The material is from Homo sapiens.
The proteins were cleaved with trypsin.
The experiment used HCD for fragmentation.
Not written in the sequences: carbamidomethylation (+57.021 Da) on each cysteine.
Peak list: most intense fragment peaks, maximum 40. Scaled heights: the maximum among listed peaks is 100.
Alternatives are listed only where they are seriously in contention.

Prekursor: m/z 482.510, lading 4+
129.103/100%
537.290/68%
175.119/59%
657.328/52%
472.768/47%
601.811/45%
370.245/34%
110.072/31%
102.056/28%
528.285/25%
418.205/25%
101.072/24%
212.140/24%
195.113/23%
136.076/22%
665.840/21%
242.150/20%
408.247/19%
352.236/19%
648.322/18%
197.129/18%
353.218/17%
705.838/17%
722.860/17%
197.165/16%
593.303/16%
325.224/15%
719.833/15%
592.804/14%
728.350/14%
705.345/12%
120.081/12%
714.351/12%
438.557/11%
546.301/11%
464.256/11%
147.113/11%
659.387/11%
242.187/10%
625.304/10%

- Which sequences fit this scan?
  KIQINQEEERLKNER
Conf.: 90%

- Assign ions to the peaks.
  imm Q 101.072
imm E 102.056
y1 175.119
internal-IQ 242.150
b2 242.187
b3-18 352.236
b3-17 353.218
b3 370.245
y6^2 408.247
y3 418.205
y7-17^2 464.256
y7^2 472.768
y4-18 528.285
y8^2 537.290
y4 546.301
y9-18^2 592.804
y9-17^2 593.303
y9^2 601.811
y10-17^2 657.328
y5 659.387
y10^2 665.840
y11-17^2 714.351
y11^2 722.860

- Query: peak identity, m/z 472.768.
  You are looking at y7^2 at m/z 472.768, which corresponds to the last 7 residues (ERLKNER), charge 2+.

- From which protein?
  RNA-binding protein 34 (RBM34, P42696), residues 171 to 185.

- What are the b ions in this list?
  b2 and b3.